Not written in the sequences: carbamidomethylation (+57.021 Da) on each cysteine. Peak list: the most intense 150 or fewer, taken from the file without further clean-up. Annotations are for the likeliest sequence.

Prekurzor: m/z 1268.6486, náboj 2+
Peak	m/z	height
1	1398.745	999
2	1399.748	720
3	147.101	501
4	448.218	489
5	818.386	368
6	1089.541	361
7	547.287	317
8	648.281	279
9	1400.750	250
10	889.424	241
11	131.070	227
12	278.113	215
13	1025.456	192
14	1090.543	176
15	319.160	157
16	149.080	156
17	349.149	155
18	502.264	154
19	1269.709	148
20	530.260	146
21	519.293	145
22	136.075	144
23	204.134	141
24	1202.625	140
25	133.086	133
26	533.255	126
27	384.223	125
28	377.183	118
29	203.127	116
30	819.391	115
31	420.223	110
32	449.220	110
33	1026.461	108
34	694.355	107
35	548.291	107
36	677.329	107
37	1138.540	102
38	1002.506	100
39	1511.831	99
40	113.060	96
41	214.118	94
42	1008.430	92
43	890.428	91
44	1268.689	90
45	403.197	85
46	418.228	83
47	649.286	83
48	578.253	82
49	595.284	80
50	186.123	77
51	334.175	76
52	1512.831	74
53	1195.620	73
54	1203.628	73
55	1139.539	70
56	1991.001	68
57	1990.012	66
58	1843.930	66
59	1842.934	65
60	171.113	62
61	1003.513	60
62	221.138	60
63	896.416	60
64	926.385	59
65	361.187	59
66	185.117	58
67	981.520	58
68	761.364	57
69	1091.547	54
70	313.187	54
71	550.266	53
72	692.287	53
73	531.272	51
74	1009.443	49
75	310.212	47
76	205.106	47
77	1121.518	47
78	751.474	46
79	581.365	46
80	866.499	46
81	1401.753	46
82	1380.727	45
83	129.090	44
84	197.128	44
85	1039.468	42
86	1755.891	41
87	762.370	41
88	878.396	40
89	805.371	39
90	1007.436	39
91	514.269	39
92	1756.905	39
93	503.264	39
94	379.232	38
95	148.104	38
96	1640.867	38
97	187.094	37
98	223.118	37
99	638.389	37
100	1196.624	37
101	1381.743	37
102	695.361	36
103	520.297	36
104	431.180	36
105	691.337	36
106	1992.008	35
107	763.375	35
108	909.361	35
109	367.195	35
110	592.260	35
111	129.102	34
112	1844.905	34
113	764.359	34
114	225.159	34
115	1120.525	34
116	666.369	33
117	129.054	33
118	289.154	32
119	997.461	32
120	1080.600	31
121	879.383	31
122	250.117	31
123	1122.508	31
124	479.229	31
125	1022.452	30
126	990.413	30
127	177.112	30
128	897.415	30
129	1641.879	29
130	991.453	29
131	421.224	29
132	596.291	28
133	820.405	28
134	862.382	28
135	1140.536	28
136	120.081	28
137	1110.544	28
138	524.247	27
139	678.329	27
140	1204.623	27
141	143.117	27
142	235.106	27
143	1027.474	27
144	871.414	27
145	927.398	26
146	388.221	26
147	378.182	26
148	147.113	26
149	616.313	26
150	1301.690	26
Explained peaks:
- 147.113: y1
- 204.134: y2
- 319.160: y3
- 418.228: y4
- 533.255: y5
- 648.281: y6
- 761.364: y7
- 818.386: y8
- 889.424: y9
- 1002.506: y10
- 1089.541: y11
- 1202.625: y12
- 1301.690: y13
- 1398.745: y14
- 1511.831: y15
- 1640.867: y16
- 1755.891: y17
- 1842.934: y18
- 1990.012: y19
- 171.113: b2
- 334.175: b3
- 448.218: b4
- 547.287: b5
- 694.355: b6
- 896.416: b8
- 1025.456: b9
- 1138.540: b10
- 129.102: y1-H2O
- 186.123: y2-H2O
- 871.414: y9-H2O
- 1380.727: y14-H2O
- 530.260: b5-NH3
- 677.329: b6-NH3
- 764.359: b7-NH3
- 878.396: b8-H2O
- 879.383: b8-NH3
- 1007.436: b9-H2O
- 1008.430: b9-NH3
- 1120.525: b10-H2O
- 1121.518: b10-NH3
- 143.117: a2
- 420.223: a4
- 519.293: a5
- 997.461: a9
- 1110.544: a10
- 197.128: PV internal
- 214.118: NV internal
- 235.106: AY internal
- 250.117: YN-CO internal
- 278.113: YN internal
- 310.212: IPV internal
- 349.149: AYN internal
- 361.187: NVF internal
- 377.183: YNV internal
- 524.247: YNVF internal
- 581.365: PVISLA internal
- 120.081: imm F
- 136.075: imm Y
- 421.224: a4+i
- 449.220: b4+i
- 520.297: a5+i
- 548.291: b5+i
- 649.286: y6+i
- 678.329: b6-NH3+i
- 695.361: b6+i
- 762.370: y7+i
- 763.375: y7+2i
- 819.391: y8+i
- 890.428: y9+i
- 897.415: b8+i
- 1003.513: y10+i
- 1026.461: b9+i
- 1090.543: y11+i
- 1091.547: y11+2i
- 1139.539: b10+i
- 1140.536: b10+2i
- 1203.628: y12+i
- 1204.623: y12+2i
- 1399.748: y14+i
- 1400.750: y14+2i
- 1401.753: y14+3i
- 1512.831: y15+i
- 1641.879: y16+i
- 1756.905: y17+i
- 1843.930: y18+i
- 1991.001: y19+i
- 1992.008: y19+2i
Peptide: VAYNVFSDEIPVISLAGIDDVDGK [secure]
PTMs: none; Theoretical neutral mass: 2535.2745 Da; Intensity explained: 71%; Bonds covered: 22 of 23; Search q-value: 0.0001; Measured neutral mass: 2535.283 Da

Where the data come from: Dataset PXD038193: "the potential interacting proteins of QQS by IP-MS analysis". The specimen is from Arabidopsis thaliana. Recorded for this sample: material: anthers; time: flower stage 12-15; genotype: wild type; extract: anti-FLAG immunoprecipitation. The digesting enzyme was trypsin. Fragmentation: HCD; instrument: LTQ.